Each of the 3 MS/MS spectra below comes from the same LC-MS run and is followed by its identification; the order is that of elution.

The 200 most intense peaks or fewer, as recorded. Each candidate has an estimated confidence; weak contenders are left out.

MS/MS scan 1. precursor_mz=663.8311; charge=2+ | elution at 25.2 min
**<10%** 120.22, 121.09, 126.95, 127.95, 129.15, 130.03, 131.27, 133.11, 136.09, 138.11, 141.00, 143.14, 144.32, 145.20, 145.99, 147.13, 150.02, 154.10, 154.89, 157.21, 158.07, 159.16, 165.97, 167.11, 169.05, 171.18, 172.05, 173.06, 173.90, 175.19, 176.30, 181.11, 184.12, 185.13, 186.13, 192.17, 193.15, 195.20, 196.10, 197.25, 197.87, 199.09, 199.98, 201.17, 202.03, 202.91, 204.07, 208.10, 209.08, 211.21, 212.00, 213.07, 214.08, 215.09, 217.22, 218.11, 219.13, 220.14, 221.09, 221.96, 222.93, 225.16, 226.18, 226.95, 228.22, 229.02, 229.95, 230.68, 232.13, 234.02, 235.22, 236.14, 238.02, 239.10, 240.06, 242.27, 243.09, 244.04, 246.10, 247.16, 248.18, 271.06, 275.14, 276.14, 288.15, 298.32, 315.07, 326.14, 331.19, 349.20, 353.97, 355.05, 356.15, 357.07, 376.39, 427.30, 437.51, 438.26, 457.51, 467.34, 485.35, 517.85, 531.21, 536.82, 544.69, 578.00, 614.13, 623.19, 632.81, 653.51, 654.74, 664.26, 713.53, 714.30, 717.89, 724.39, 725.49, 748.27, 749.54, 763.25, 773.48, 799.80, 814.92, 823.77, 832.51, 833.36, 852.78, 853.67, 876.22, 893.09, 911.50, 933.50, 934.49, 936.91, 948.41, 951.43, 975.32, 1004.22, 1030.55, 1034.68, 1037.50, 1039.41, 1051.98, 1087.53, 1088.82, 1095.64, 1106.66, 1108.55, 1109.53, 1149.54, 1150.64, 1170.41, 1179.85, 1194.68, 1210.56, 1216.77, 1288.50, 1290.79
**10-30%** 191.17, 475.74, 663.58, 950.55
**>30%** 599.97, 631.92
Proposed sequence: AFGTPEANQVHR
P(correct): 99%
Calculated mass: 1325.6476 Da | Residues whose order the peaks leave open: A1-F2, N8-H11
Annotated peaks: y1 (175.19), y5 (653.51), y6 (724.39), y7++ (427.30), y8 (950.55), y8++ (475.74), y10 (1108.55), b2 (219.13), b3 (276.14), y1-H2O (157.21), y1-NH3 (158.07), y8-NH3 (933.50), a2 (191.17), a4 (349.20), imm F (120.22), y6 isotope (725.49), y8-NH3 isotope (934.49), y8 isotope (951.43), y10 isotope (1109.53)

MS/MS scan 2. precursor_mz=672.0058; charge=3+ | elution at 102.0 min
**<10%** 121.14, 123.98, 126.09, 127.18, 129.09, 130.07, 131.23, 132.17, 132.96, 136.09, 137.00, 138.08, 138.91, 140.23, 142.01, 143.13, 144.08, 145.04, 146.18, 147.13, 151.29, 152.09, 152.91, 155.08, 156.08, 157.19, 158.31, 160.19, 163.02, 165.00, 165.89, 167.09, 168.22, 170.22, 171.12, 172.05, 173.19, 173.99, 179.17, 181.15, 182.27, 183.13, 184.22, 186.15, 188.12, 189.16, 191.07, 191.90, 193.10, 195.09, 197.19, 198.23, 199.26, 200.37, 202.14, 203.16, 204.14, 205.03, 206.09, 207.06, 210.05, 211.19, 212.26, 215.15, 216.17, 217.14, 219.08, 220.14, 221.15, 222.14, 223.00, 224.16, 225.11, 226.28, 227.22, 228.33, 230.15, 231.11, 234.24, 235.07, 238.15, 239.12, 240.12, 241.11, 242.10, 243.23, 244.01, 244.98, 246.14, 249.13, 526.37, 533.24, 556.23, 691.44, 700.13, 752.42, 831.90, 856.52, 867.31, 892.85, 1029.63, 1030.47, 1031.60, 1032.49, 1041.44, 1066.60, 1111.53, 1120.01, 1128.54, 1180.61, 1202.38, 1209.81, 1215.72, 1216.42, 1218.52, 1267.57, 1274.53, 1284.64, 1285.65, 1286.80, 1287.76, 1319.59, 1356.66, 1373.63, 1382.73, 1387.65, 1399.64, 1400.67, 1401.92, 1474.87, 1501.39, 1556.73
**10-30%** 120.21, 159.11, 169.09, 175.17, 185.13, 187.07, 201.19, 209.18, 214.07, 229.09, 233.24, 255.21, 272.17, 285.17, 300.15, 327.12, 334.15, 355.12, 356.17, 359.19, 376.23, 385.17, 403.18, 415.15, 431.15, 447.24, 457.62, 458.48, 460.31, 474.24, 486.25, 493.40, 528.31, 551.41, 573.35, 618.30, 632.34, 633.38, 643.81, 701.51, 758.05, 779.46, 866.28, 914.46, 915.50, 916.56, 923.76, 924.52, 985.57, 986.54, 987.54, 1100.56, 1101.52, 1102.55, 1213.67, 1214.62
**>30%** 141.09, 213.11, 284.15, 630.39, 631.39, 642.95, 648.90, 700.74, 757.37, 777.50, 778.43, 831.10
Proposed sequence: APDAFLDALDAHFGITSPR
P(correct): 99%
Calculated mass: 2012.9956 Da | Residues whose order the peaks leave open: A1-P2, L9-D10, A11-H12
Annotated peaks: y1 (175.17), y2 (272.17), y3 (359.19), y4 (460.31), y5 (573.35), y6 (630.39), y7 (777.50), y9 (985.57), y9++ (493.40), y11 (1213.67), y12 (1284.64), y12++ (642.95), y13 (1399.64), y13++ (700.74), y14++ (757.37), y16++ (866.28), y17++ (923.76), b2 (169.09), b3 (284.15), b4 (355.12), b10 (1029.63), y2-NH3 (255.21), y13-H2O++ (691.44), a2 (141.09), a5 (474.24), b9++ or y8++ (457.62), y8 or b9 (914.46), y10 or b11 (1100.56), imm F (120.21), y6 isotope (631.39)

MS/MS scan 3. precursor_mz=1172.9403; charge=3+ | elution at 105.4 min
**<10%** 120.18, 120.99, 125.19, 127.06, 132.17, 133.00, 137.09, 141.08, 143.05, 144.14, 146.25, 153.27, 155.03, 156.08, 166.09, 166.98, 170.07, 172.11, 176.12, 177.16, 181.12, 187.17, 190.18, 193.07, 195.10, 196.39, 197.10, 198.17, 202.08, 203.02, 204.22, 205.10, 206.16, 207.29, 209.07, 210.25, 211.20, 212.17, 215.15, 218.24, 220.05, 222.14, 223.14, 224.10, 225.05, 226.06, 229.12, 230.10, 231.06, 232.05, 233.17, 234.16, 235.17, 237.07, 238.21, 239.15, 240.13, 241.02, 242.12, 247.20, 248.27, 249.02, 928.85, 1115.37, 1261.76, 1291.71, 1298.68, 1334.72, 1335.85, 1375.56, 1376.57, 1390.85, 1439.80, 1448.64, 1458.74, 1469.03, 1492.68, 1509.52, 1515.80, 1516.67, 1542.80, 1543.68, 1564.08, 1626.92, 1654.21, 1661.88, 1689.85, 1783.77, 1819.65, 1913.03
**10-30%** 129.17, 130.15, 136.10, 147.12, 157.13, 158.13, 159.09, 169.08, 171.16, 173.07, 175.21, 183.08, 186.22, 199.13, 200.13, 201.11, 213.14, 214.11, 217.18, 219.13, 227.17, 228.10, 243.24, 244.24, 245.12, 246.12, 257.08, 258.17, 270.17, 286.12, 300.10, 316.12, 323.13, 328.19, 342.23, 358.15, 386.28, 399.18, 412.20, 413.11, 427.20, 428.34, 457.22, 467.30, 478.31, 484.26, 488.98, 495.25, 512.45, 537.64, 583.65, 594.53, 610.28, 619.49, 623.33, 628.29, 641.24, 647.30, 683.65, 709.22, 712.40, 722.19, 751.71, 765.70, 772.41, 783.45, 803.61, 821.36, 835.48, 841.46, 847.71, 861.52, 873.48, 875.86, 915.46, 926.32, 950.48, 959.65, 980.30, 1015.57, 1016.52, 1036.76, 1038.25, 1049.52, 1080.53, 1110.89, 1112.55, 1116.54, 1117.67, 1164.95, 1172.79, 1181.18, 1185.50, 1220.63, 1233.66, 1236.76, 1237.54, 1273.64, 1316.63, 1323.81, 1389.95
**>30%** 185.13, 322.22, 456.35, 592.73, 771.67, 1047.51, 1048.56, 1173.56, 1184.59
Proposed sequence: LAAGGGVDVPVHVDAASGGFVVPFIHPDLVWDFR
P(correct): 99%
Calculated mass: 3515.7990 Da | Residues whose order the peaks leave open: L1-A2, A3-G6, V7-A15, A16-S17, G18-V22, P23-F24, L29-V30
Annotated peaks: y1 (175.21), y2 (322.22), y3++ (219.13), y4 (623.33), y6 (835.48), y7 (950.48), y8 (1047.51), y9 (1184.59), y9++ (592.73), y12++ (771.67), y19++ (1080.53), b2 (185.13), b6 (427.20), b17 (1516.67), b24++ (1110.89), a3 (228.10), a5 (342.23), a9 (712.40), a2 or y1-H2O (157.13), imm F (120.18), imm W (159.09), y8 isotope (1048.56), y9 isotope (1185.50)

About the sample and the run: The sample originates from Mycolicibacterium smegmatis. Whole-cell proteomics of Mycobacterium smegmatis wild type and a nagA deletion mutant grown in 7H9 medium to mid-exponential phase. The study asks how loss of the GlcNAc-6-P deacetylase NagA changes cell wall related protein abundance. Sample conditions: material: whole cells; medium: Middlebrook 7H9; time: mid-exponential phase (OD600 0.8); genotype: nagA deletion mutant. The proteins had been digested by trypsin. The peptides were measured on Orbitrap Fusion. Expect fragment mass errors of up to 0.5 m/z.